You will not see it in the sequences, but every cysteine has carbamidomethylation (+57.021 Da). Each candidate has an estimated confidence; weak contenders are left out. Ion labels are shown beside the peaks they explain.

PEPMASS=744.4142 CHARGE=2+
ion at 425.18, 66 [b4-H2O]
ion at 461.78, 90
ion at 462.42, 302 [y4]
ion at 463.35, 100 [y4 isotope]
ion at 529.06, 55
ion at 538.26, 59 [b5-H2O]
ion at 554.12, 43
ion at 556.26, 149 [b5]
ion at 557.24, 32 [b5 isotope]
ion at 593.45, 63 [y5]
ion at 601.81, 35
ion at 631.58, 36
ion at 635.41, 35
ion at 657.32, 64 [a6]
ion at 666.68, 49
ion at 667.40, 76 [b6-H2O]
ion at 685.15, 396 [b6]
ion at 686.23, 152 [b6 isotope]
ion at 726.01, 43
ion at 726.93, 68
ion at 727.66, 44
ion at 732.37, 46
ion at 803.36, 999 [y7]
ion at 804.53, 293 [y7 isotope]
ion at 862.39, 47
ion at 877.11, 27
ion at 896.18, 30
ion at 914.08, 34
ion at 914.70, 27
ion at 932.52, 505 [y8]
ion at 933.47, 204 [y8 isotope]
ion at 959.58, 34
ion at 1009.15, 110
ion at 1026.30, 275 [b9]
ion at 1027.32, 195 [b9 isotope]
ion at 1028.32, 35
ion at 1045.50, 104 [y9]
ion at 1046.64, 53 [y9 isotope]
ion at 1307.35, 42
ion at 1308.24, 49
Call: EAELLEPLMPAIR(+6) - 99%
PTMs: a heavy SILAC label on R13; Precursor mass error: -1.5 ppm; Explained intensity: 81%; Taxon: Mus musculus; Stretches of unproven order: E1-L4, P7-L8, P10-R13

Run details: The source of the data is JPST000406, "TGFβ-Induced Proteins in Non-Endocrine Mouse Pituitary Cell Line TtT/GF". Organism(s): Mus musculus. The sample: strain: TtT/GF; material: cultured cells; silac mix: vehicle (light) and TGFβ (heavy); fraction: fraction 3. Digestion enzyme: trypsin. Instrument for these spectra: LTQ Orbitrap. Expect fragment mass errors of up to 0.5 m/z.